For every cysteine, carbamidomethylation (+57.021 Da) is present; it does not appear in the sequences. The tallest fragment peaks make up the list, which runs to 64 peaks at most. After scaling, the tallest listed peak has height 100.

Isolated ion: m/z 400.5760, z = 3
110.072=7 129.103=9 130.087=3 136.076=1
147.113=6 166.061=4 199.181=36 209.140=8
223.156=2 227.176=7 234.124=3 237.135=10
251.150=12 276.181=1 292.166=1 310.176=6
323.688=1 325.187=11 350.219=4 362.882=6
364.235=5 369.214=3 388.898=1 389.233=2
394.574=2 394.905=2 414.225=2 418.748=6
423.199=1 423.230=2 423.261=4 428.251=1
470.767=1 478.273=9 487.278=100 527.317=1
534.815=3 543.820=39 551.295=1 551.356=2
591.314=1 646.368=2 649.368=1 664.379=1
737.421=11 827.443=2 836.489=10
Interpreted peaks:
ion	m/z
y(1) +K	147.113
y(2) +Y	310.176
y(3) +L	423.261
y(4) +K	551.356
y(4)++	276.181
y(6) +GE	737.421
y(6)++	369.214
y(7) +V	836.489
y(7)++	418.748
y(8)++ +H	487.278
y(9)++ +I	543.820
y(9)+++	362.882
b(2) +II	227.176
b(3) +H	364.235
b(6) +VGE	649.368
b(6)++	325.187
b(7)++ +K	389.233
y(1)-H2O	129.103
y(1)-NH3	130.087
y(2)-H2O	292.166
y(8)-H2O++	478.273
y(9)-H2O++	534.815
a(2)	199.181
precursor-H2O+++	394.574
precursor-NH3+++	394.905
HV-CO internal	209.140
IH-CO internal	223.156
HV internal	237.135
IH internal	251.150
IHV internal	350.219
HVGE internal	423.199
GEKL internal	428.251
imm. H	110.072
imm. Y	136.076
Candidates:
1) IIHVGEKLYK, probability 0.99
Mods: none
Formula: C57H94N14O14
Calculated mass: 1198.7074 Da
Cleavages seen: 8 of 9
Residues whose order the peaks leave open: G5-E6

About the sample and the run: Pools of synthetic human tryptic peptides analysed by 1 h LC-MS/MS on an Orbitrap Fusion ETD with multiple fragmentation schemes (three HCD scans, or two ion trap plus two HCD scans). Sample conditions: run type: standard. The technique used to fragment the peptides was HCD. No biological sample was used; the peptides were synthesised.